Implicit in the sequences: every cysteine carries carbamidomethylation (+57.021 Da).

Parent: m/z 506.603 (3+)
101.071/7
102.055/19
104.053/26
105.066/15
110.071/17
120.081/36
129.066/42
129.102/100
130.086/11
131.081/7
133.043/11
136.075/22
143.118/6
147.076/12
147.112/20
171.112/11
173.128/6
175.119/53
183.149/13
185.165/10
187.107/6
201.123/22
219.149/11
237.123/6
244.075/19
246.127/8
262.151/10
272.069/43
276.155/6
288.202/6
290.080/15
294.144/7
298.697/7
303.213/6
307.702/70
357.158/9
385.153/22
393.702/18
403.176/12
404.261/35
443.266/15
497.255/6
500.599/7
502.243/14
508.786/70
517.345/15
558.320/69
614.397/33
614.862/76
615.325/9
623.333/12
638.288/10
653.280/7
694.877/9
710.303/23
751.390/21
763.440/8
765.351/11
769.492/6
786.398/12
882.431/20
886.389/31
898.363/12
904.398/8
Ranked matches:
1. ECLVMRDPLTKR: 0.99
Monoisotopic mass: 1516.7854 Da | Cleavages seen: 10 of 11 | Protein match: RNA-binding protein Musashi homolog 1 (MSI1, O43347) | Location: 48-59 | Taxon: Homo sapiens | Observed mass: 1516.787 Da
What each peak is: a1 102.055; imm M 104.053; imm C(cam) 133.043; y1 175.119; b2-H2O 272.069; b2 290.080; y5-H2O 2+ 298.697; y2 303.213; y5 2+ 307.702; b3-H2O 385.153; int. MRD 403.176; y3 404.261; y7 2+ 443.266; p-H2O 3+ 500.599; int. VMRD 502.243; y8 2+ 508.786; y4 517.345; y9 2+ 558.320; y5 614.397; y10 2+ 614.862; y11 2+ 694.877; b7-H2O 886.389; b7 904.398

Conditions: Biological source: Homo sapiens. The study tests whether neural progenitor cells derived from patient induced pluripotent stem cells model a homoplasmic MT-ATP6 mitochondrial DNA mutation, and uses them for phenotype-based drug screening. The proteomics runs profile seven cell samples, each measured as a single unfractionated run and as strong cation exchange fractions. Proteolysis: trypsin. Precursors were fragmented using HCD.